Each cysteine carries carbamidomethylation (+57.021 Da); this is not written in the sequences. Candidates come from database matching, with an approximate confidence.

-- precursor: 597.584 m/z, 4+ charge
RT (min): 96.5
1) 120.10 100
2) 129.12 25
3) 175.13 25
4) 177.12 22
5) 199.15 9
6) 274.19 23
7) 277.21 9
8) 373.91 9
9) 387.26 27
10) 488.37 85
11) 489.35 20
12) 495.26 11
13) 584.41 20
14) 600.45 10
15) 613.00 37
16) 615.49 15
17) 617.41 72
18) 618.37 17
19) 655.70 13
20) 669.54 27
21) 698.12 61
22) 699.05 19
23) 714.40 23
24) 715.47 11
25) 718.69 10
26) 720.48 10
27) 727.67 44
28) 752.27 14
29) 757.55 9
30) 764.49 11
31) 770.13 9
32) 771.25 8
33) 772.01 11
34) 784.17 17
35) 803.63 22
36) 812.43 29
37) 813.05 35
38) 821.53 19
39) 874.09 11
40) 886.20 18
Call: not identified
Neutral mass: 2386.307 Da

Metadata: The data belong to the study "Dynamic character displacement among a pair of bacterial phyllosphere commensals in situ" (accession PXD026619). Species in the dataset: Rhizobium sp. Leaf68 and Sphingomonas sp. Leaf257. The protein sample was treated with trypsin for digestion. The fragmentation method was HCD, and the measurements were made on Orbitrap Fusion. Low-resolution MS/MS; allow 0.5 m/z on fragment masses.